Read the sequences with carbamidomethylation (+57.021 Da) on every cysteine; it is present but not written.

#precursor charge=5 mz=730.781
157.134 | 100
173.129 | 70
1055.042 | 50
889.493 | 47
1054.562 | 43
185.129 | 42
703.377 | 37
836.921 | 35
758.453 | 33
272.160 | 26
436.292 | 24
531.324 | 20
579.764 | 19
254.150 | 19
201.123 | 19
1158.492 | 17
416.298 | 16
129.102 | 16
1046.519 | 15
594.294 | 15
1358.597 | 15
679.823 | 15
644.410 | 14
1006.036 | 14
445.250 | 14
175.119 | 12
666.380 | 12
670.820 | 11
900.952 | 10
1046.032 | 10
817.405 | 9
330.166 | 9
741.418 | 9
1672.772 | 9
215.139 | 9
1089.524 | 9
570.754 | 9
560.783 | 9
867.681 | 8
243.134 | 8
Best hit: ALSIEESCRPGDKVPPIKPNAGEESVMNLDKLR
Confidence: 90%
Modified residues: only the fixed ones
Share of listed intensity explained: 70%
Protein: Succinate dehydrogenase [ubiquinone] flavoprotein subunit, mitochondrial (SDHA, P31040)
Protein's organism: Homo sapiens
Observed mass: 3648.869 Da
Residues the ladder does not order: A1-L2, I4-V14, P16-K18, P19-V26, K31-L32
Explained peaks: 157.134 a2 | 173.129 int LS-CO | 889.493 y7 | 1054.562 y19 2+ | 185.129 b2 | 703.377 y19 3+ | 836.921 y15 2+ | 758.453 y6 | 272.160 b3 | 436.292 int PPIK | 531.324 y4 | 254.150 b3-H2O | 201.123 int LS | 416.298 y3 | 644.410 y5 | 1006.036 y18 2+ | 445.250 y7 2+ | 175.119 y1 | 330.166 int SIE | 215.139 int IE-CO | 243.134 int IE

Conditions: The material is from Homo sapiens. Recorded for this sample: clinical group: histologically normal; time: fetal; material: liver; extract: basic reversed-phase peptide fractionation; method: basic reversed-phase fractionation, LTQ Orbitrap Elite; fraction: 16. Acquired with HCD fragmentation.